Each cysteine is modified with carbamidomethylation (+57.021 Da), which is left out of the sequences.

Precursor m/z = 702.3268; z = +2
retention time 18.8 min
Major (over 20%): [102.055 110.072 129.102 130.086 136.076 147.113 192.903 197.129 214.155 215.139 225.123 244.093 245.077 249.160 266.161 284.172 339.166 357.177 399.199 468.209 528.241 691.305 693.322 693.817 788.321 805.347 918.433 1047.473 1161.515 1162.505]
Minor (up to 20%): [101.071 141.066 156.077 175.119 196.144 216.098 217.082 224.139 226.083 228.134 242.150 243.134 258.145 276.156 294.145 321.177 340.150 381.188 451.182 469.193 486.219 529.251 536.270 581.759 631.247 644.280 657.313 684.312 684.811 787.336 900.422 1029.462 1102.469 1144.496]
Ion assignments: 147.113 (y1 +K), 284.172 (y2 +H), 399.199 (y3 +D), 528.241 (y4 +E), 691.305 (y5 +Y), 805.347 (y6 +N), 918.433 (y7 +I), 1047.473 (y8 +E), 1162.505 (y9 +N(+0.98)), 581.759 (y9^2+), 242.150 (b2 +QL), 357.177 (b3 +N(+0.98)), 486.219 (b4 +E), 129.102 (y1-H2O), 130.086 (y1-NH3), 266.161 (y2-H2O), 381.188 (y3-H2O), 787.336 (y6-H2O), 788.321 (y6-NH3), 900.422 (y7-H2O), 1029.462 (y8-H2O), 1144.496 (y9-H2O), 224.139 (b2-H2O), 225.123 (b2-NH3), 339.166 (b3-H2O), 340.150 (b3-NH3), 468.209 (b4-H2O), 469.193 (b4-NH3), 1102.469 (b9-H2O), 101.071 (a1), 214.155 (a2), 693.322 (parent-H2O^2+), 693.817 (parent-NH3^2+), 215.139 (int(EI-CO)), 217.082 (int(N(+0.98)E-CO)), 228.134 (int(IN)), 243.134 (int(EI)), 245.077 (int(N(+0.98)E)), 102.055 (imm E), 110.072 (imm H), 136.076 (imm Y)
Sequences that fit: {"QLN(+0.98)EINYEDHK": "fair", "Q(+0.98)LNEINYEDHK": "speculative"}
Same sequence; the site is what is uncertain.
Protein's organism: Homo sapiens

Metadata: The sample was sourced from Homo sapiens. Experimental condition: material: blood plasma; clinical group: obesity; extract: undepleted plasma digest. enzyme=trypsin. These are HCD spectra.